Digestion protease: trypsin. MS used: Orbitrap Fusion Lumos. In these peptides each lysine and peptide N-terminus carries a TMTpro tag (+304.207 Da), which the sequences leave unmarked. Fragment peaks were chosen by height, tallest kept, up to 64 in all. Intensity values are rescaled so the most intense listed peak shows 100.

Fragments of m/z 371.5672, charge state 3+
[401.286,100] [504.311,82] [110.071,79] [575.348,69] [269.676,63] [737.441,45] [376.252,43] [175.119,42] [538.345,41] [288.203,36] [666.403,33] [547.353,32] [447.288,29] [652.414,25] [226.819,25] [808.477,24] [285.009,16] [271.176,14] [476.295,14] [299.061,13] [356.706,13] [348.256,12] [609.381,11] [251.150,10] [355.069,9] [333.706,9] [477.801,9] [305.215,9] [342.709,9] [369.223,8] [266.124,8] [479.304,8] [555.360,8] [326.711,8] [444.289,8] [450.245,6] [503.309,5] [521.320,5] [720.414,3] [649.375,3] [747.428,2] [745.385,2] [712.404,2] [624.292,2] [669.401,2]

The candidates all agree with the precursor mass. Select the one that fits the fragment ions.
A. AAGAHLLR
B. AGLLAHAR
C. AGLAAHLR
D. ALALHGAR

Result: A, AAGAHLLR. Matching the b and y ions to the spectrum gives 16 for A, 4 for B, 5 for C and 4 for D.

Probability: 99%
Peak annotations:
y1: 175.12
y2: 288.20
y3: 401.29
y4: 538.35
y4(2+): 269.68
y5: 609.38
y6: 666.40
y6(2+): 333.71
y7: 737.44
y7(2+): 369.22
b1: 376.25
b2: 447.29
b3: 504.31
b4: 575.35
b5: 712.40
b5(2+): 356.71
y2-NH3: 271.18
y4-NH3: 521.32
y6-NH3: 649.38
y7-NH3: 720.41
a1: 348.26
a4: 547.35
int HL: 251.15
int GAH: 266.12
imm H: 110.07
cleaved tag: 305.22